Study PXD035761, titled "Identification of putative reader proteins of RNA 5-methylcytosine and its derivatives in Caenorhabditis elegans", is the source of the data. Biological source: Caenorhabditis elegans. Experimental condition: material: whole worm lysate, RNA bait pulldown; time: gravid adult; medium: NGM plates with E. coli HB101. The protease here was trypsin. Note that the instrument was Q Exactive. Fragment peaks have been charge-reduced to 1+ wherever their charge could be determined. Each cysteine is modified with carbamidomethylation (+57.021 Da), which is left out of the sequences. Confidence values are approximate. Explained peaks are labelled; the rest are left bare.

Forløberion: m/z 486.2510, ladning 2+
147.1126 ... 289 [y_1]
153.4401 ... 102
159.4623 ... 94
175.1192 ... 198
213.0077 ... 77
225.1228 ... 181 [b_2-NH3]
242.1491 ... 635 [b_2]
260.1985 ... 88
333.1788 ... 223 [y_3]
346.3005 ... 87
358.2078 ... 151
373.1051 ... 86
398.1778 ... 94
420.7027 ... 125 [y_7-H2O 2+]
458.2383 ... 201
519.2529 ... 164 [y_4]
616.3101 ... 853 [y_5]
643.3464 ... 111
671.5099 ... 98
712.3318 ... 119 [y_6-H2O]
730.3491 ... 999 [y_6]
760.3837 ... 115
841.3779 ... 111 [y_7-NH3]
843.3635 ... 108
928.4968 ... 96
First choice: LQNPWGEK
Probability correct: 0.99
Close rivals: none close
PTMs: none
Chemical formula: C44H66N12O13
Calculated mass: 970.4872 Da
Precursor mass error: +0.2 ppm
Share of listed intensity explained: 68%
Protein: Calpain-5 (tra-3, Q22036)
Position in protein: 288-295
Neutral mass: 970.487 Da